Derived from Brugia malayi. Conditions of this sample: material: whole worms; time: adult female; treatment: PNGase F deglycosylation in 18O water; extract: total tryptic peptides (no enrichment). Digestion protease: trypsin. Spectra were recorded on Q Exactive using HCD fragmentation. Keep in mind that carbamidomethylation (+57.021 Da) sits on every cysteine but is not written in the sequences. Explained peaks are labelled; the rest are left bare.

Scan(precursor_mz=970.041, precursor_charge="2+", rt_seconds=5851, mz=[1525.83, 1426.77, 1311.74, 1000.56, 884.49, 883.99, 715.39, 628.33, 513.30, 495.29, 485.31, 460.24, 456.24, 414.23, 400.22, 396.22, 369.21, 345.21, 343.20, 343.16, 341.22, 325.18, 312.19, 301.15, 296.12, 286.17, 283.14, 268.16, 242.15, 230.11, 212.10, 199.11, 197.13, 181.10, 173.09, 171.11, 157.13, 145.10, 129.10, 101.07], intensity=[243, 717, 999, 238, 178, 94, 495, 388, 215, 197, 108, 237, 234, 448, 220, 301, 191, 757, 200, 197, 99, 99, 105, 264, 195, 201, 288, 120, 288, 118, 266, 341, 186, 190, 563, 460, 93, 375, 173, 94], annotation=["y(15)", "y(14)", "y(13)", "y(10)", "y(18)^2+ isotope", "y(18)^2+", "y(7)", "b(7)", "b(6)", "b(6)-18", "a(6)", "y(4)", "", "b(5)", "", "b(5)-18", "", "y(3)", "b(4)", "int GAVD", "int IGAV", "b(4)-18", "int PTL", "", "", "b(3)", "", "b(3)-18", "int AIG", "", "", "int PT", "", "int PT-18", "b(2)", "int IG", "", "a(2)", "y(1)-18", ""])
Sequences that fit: {"TAIGAVDPTLTAIGVVDPTK": "99%"}
Matched intensity: 81% | Backbone bonds with an ion: 10 of 19 | Residues whose order the peaks leave open: T1-A2, P8-L10, T11-I13, G14-V16, P18-K20